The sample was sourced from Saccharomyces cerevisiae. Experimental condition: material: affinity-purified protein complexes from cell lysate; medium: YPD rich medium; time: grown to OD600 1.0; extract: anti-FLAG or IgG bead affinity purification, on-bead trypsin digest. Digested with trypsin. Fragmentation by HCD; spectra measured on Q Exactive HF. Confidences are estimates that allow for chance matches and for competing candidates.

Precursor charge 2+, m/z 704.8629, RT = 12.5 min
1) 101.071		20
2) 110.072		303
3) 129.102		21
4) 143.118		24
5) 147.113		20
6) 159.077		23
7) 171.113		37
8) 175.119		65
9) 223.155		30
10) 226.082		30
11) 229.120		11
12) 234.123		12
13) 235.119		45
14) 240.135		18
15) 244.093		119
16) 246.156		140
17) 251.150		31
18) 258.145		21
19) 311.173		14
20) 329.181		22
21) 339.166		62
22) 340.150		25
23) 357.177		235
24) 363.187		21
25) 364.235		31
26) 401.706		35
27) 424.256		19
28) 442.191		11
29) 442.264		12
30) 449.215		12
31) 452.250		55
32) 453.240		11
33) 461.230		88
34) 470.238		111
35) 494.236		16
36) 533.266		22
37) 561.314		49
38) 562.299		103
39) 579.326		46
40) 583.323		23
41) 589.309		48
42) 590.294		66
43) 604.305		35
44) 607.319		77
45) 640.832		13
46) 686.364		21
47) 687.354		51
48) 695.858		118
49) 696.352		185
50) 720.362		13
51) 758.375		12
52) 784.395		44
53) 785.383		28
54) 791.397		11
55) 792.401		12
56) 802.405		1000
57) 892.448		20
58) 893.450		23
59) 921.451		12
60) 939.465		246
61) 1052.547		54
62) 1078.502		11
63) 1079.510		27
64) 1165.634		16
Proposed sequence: QDLLHPTAASEAR [0.99]
Modified residues: none
Molecular formula: C59H97N19O21
Calculated mass: 1407.7106 Da
Error: +0.4 ppm
Share of listed intensity explained: 85%
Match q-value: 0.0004
Measured neutral mass: 1407.711 Da
Cleavage: one end was not made by the enzyme
Labelled peaks: 101.071 -> a1 | 110.072 -> imm H | 159.077 -> AS internal | 175.119 -> y1 | 223.155 -> LH-CO internal | 226.082 -> b2-H2O | 229.120 -> DL internal | 235.119 -> HP internal | 244.093 -> b2 | 246.156 -> y2 | 251.150 -> LH internal | 329.181 -> a3 | 339.166 -> b3-H2O | 340.150 -> b3-NH3 | 357.177 -> b3 | 364.235 -> LLH internal | 401.706 -> y8++ | 452.250 -> b4-H2O | 461.230 -> y9-H2O++ | 470.238 -> y9++ | 533.266 -> y5 | 579.326 -> a5 | 583.323 -> y11++ | 589.309 -> b5-H2O | 590.294 -> b5-NH3 | 604.305 -> y6 | 607.319 -> b5 | 640.832 -> y12++ | 686.364 -> b6-H2O | 695.858 -> prec-H2O++ | 696.352 -> prec-NH3++ | 784.395 -> y8-H2O | 785.383 -> y8-NH3 | 802.405 -> y8 | 921.451 -> y9-H2O | 939.465 -> y9 | 1052.547 -> y10 | 1165.634 -> y11